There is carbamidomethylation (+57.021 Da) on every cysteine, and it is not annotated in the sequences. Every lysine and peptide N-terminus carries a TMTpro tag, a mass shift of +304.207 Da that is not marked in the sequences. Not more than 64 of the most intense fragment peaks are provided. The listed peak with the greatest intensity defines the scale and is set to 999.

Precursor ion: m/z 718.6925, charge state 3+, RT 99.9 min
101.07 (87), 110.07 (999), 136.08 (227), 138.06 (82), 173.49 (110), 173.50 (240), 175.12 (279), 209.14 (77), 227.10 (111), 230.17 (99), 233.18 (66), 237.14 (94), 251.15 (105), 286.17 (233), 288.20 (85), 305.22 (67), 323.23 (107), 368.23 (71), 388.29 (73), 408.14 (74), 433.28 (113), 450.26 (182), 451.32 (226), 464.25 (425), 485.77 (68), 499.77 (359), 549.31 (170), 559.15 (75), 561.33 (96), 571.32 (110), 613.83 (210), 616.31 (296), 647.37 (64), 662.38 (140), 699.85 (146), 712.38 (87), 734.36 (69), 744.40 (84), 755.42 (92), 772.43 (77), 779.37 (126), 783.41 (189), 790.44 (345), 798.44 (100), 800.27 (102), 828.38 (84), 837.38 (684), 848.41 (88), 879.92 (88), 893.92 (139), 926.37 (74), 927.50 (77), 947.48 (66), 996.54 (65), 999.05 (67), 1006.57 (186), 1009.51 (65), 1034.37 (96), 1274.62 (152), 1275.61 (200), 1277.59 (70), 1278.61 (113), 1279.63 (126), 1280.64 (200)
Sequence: QQTQHAVEGDCDIHVL, near certain
Modifications: only the fixed ones
Theoretical neutral mass: 2153.0496 Da
Bond coverage: 11 of 15
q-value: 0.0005
From protein: Alpha-2-HS-glycoprotein (AHSG, P12763)
Position in protein: 104-119
Organism: Bos taurus
Specificity: one end was not made by the enzyme
Order not shown by the fragments: G9-D10, C11-D12, H14-L16
Assigned peaks:
  101.07 Imm-Q
  110.07 Imm-H
  209.14 int. HV-CO
  237.14 int. HV
  251.15 int. IH
  305.22 intact tag
  368.23 y3
  433.28 b1
  464.25 b5++
  499.77 b6++
  549.31 b7++
  561.33 b2
  613.83 b8++
  662.38 b3
  699.85 b10++
  772.43 b4-H2O
  790.44 b4
  828.38 b12-H2O++
  837.38 b12++
  893.92 b13++
  927.50 b5

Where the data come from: Sample origin: Mus musculus. The peptides come from proteins digested with trypsin. The spectra come from Orbitrap Fusion, and fragmentation was by HCD.